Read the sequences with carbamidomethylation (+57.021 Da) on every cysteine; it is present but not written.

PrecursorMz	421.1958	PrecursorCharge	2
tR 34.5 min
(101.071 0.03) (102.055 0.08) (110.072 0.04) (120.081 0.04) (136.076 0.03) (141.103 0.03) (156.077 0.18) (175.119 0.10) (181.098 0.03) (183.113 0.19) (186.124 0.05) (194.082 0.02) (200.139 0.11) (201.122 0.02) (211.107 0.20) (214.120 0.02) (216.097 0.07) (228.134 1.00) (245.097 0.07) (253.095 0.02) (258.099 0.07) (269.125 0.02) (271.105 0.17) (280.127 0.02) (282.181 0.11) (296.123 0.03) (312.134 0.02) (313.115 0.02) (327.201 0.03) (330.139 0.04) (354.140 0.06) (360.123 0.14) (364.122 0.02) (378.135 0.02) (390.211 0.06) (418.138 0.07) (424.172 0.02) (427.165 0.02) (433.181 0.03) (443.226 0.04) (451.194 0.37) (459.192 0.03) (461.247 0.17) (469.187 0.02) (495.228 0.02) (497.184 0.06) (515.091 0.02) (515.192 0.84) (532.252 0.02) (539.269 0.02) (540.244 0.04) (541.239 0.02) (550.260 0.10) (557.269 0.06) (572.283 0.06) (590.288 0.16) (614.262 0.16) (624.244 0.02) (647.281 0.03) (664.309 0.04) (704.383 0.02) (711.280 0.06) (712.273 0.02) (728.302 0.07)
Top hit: LNVPM(ox)DH (99%)
Mass error: -3.5 ppm
Intensity explained: 69%
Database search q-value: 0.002
Neutral mass: 840.377 Da
Specificity: one end was not made by the enzyme
Order not fixed by the main ion series: none
Ions assigned:
(101.071 0.03)[?] (102.055 0.08)[?] (110.072 0.04)[imm H] (120.081 0.04)[?] (136.076 0.03)[?] (141.103 0.03)[?] (156.077 0.18)[y1] (175.119 0.10)[?] (181.098 0.03)[?] (183.113 0.19)[?] (186.124 0.05)[internal-NV-CO] (194.082 0.02)[?] (200.139 0.11)[a2] (201.122 0.02)[?] (211.107 0.20)[b2-NH3] (214.120 0.02)[internal-NV] (216.097 0.07)[?] (228.134 1.00)[b2] (245.097 0.07)[internal-PM(ox)] (253.095 0.02)[y2-H2O] (258.099 0.07)[y4²⁺] (269.125 0.02)[?] (271.105 0.17)[y2] (280.127 0.02)[?] (282.181 0.11)[?] (296.123 0.03)[?] (312.134 0.02)[?] (313.115 0.02)[?] (327.201 0.03)[b3] (330.139 0.04)[?] (354.140 0.06)[y3-CH4SO] (360.123 0.14)[internal-PM(ox)D] (364.122 0.02)[?] (378.135 0.02)[?] (390.211 0.06)[?] (418.138 0.07)[y3] (424.172 0.02)[?] (427.165 0.02)[?] (433.181 0.03)[?] (443.226 0.04)[?] (451.194 0.37)[y4-CH4SO] (459.192 0.03)[internal-VPM(ox)D] (461.247 0.17)[?] (469.187 0.02)[?] (495.228 0.02)[?] (497.184 0.06)[y4-H2O] (515.091 0.02)[?] (515.192 0.84)[y4] (532.252 0.02)[?] (539.269 0.02)[?] (540.244 0.04)[?] (541.239 0.02)[?] (550.260 0.10)[y5-CH4SO] (557.269 0.06)[?] (572.283 0.06)[?] (590.288 0.16)[?] (614.262 0.16)[y5] (624.244 0.02)[?] (647.281 0.03)[?] (664.309 0.04)[y6-CH4SO] (704.383 0.02)[?] (711.280 0.06)[y6-NH3] (712.273 0.02)[?] (728.302 0.07)[y6]

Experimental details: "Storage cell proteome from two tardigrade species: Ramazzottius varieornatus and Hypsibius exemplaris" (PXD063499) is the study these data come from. Organisms in this study: Ramazzottius varieornatus and Hypsibius exemplaris. Sample details: material: storage cells; treatment: starved 48 h. Cleaved with trypsin. Setup: Orbitrap Exploris 480, HCD.